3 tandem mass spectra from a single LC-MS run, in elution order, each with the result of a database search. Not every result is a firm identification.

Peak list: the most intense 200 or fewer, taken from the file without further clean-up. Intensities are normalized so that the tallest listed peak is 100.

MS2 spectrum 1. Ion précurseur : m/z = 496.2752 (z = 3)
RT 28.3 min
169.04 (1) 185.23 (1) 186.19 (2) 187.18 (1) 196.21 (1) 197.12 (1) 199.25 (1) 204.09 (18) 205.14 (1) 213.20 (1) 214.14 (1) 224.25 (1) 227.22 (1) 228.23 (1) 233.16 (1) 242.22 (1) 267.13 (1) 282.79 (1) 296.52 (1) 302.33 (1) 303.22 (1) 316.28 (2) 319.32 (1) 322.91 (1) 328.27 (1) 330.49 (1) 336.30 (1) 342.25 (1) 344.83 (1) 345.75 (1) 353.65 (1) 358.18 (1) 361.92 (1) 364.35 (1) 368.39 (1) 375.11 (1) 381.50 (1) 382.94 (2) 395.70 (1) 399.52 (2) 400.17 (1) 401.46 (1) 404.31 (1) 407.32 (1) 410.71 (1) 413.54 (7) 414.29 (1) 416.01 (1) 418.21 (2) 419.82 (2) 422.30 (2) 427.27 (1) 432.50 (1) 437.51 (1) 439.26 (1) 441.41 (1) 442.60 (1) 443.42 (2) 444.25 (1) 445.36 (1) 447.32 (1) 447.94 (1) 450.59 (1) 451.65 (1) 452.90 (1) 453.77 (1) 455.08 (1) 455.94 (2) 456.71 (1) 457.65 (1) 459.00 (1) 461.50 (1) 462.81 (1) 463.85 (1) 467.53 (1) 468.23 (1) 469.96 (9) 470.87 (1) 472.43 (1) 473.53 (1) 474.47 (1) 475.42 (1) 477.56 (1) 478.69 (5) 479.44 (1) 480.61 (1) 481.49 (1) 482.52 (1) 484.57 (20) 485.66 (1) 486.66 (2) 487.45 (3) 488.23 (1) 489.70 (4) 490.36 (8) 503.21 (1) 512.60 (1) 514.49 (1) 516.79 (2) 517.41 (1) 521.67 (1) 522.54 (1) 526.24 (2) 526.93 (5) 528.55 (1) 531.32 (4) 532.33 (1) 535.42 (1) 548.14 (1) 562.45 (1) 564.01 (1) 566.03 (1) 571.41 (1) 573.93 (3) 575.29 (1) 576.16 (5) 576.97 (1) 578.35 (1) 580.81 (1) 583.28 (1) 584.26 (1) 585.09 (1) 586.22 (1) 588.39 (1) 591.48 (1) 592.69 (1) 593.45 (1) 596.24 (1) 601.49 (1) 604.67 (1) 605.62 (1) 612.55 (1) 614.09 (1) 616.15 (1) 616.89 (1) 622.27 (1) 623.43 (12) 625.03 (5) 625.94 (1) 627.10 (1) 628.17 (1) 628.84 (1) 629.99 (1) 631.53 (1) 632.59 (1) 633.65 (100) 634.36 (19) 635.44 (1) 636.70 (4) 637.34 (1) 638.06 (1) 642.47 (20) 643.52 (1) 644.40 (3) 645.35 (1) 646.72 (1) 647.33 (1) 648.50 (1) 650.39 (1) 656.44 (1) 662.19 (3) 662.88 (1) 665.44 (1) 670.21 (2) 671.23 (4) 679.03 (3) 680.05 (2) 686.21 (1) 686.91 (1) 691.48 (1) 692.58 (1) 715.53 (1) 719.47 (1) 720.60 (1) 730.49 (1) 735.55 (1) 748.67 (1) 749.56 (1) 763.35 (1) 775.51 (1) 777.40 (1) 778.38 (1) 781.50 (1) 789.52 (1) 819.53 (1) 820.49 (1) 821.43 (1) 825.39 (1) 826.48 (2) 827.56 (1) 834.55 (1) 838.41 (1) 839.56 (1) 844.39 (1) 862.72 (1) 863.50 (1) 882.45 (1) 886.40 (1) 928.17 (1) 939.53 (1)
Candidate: QLVNH[Carbamidomethyl]GHILVDGK
Posterior probability: 45%
Not ruled out: QLVNHGH[Carbamidomethyl]ILVDGK (confidence 30%)
Fragment assignments under the best match:
186.19: y2-18
204.09: y2
469.96: b8-18^2+
478.69: b8^2+
490.36: parent-18^3+
531.32: y5
532.33: y5 isotope
573.93: y10^2+
623.43: y11^2+
633.65: b11-18^2+
642.47: b11^2+
644.40: y6
645.35: y6 isotope

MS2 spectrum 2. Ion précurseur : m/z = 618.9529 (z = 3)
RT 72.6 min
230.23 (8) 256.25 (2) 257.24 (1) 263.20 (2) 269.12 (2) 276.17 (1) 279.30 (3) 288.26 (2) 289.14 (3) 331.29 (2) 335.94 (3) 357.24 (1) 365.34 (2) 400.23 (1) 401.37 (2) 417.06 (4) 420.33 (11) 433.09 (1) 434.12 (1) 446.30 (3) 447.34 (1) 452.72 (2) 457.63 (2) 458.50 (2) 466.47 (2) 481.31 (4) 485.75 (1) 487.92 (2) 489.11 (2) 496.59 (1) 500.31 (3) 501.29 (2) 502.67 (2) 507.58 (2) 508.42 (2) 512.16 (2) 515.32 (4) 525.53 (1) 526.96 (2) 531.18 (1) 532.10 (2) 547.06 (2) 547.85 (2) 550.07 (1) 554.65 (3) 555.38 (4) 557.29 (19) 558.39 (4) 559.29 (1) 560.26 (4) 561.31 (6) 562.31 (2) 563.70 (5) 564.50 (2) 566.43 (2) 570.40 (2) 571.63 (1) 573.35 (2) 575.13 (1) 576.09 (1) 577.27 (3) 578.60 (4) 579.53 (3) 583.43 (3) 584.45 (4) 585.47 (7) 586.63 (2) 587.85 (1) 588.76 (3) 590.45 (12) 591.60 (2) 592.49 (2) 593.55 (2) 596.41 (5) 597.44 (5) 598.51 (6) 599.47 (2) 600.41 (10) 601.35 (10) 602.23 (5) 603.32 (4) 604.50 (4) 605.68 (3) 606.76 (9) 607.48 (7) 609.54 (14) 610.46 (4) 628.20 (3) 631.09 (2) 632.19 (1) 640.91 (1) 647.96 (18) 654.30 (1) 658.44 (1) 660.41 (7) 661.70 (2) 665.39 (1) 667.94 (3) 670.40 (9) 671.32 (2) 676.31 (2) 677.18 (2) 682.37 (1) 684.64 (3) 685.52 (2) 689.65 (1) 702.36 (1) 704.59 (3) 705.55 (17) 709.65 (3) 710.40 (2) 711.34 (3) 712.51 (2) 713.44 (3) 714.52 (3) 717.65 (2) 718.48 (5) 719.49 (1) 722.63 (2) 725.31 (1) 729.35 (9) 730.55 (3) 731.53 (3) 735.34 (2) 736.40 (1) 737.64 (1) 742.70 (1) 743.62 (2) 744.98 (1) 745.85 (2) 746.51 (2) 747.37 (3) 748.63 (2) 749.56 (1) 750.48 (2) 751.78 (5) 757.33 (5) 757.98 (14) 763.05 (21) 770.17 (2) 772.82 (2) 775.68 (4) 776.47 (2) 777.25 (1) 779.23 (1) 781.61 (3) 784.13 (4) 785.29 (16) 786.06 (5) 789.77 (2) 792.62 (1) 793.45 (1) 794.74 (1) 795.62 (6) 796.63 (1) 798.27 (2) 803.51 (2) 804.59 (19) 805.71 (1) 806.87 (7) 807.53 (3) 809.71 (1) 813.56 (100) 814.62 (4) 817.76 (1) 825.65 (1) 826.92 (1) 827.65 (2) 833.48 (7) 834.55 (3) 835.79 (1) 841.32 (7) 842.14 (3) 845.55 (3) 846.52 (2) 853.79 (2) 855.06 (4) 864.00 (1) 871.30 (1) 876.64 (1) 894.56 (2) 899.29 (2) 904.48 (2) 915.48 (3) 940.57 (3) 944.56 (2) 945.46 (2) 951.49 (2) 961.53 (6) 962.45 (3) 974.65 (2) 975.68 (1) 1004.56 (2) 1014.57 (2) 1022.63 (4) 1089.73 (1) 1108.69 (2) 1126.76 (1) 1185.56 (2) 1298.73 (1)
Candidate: TKTDN[Deamidated]DAFGAYLHMGGR
Posterior probability: 98%
Not ruled out: none
Chemical formula: C79H119N23O27S
Theoretical neutral mass: 1853.8366 Da
Error: +0.1 ppm
Protein: Elongation factor Ts (tsf, A6QGF7)
Order taken from the database: T1-K2, G9-A10, G15-R17
Fragment assignments:
230.23: b2
289.14: y3
420.33: y4
446.30: b4
481.31: y9^2+
557.29: y5
558.39: y5 isotope
561.31: b5
562.31: b5 isotope
590.45: y11^2+
647.96: y12^2+
670.40: y6
671.32: y6 isotope
676.31: b6
705.55: y13^2+
729.35: b7-18
747.37: b7
763.05: y14^2+
804.59: y15-18^2+
813.56: y15^2+
833.48: y7
834.55: y7 isotope
961.53: y9
962.45: y9 isotope

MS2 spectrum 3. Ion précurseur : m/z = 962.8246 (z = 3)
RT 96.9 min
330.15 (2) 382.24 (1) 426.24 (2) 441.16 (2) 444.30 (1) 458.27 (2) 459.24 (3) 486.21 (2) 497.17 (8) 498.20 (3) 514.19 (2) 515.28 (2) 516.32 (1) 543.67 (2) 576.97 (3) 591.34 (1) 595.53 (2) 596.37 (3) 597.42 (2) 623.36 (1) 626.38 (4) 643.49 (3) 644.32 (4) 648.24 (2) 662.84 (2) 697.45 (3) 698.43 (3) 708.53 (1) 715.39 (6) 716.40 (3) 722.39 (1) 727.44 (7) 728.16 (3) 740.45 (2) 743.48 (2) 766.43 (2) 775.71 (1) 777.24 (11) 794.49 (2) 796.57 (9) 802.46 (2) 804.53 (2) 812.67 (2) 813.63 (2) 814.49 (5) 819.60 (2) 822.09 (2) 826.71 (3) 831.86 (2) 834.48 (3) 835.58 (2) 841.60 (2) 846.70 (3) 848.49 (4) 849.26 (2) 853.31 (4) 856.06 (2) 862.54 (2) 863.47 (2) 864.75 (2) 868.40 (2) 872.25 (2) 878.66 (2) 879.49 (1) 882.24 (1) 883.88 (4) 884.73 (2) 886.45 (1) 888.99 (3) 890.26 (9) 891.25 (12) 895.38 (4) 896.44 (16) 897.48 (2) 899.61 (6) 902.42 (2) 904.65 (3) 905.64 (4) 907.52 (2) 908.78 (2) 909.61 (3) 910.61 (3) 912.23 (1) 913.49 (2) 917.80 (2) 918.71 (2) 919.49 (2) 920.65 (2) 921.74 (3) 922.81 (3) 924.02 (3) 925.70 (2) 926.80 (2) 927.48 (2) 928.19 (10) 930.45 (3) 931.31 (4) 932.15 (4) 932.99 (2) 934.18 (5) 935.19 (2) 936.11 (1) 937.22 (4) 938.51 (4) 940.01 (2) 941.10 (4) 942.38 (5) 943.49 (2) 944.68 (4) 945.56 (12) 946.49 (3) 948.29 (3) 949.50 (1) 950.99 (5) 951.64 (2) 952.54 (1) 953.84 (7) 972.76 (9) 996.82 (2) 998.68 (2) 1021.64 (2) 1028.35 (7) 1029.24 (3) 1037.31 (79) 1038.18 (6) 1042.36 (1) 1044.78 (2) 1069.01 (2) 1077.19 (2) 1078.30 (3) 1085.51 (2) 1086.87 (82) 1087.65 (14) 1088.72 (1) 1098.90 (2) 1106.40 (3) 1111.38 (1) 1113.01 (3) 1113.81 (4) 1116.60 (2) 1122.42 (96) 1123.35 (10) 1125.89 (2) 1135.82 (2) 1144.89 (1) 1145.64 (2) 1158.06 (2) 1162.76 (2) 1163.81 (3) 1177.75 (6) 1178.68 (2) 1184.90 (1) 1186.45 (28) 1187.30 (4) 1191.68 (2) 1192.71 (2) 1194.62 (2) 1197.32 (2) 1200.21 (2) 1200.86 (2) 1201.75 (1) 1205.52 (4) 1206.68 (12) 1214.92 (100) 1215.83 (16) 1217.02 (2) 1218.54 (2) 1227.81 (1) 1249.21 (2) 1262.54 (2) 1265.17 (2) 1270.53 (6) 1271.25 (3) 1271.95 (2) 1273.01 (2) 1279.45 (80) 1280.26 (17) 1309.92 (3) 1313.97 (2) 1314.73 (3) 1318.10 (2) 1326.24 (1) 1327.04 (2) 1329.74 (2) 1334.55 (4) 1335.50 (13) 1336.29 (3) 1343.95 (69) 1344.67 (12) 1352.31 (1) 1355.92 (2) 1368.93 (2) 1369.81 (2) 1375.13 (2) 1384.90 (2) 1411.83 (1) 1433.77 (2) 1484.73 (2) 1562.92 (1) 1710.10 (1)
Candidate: unknown

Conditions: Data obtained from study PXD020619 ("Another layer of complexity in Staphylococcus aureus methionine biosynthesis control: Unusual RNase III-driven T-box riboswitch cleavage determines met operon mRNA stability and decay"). Material from Staphylococcus aureus subsp. aureus str. Newman was analysed. The proteins were cleaved with trypsin. Fragmentation type: CID. Fragment masses are of low resolution, good to about 0.5 m/z.